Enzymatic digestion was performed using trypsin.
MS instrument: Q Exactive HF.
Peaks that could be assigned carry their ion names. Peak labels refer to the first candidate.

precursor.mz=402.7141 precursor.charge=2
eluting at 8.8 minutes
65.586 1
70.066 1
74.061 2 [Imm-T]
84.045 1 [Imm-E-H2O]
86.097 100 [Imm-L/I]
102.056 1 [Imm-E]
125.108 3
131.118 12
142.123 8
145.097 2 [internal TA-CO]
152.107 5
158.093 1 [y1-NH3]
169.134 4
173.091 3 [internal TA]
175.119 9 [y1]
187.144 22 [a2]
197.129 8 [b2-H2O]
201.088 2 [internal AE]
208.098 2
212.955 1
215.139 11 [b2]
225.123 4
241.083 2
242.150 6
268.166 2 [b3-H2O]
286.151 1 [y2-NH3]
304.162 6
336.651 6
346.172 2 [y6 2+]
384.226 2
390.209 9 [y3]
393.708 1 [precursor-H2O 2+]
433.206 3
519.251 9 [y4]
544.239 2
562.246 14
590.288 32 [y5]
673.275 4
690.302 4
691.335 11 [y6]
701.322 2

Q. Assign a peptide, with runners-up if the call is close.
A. LTAESQR
Estimated confidence: 99%

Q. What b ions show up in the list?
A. b2.

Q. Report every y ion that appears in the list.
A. y1, y3, y4, y5 and y6.

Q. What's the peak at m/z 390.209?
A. The m/z 390.209 peak is y3, meaning the last 3 residues (SQR), charge 1+.

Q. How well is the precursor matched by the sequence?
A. The theoretical value, m/z 402.7141, yields a relative error of -0.1 ppm.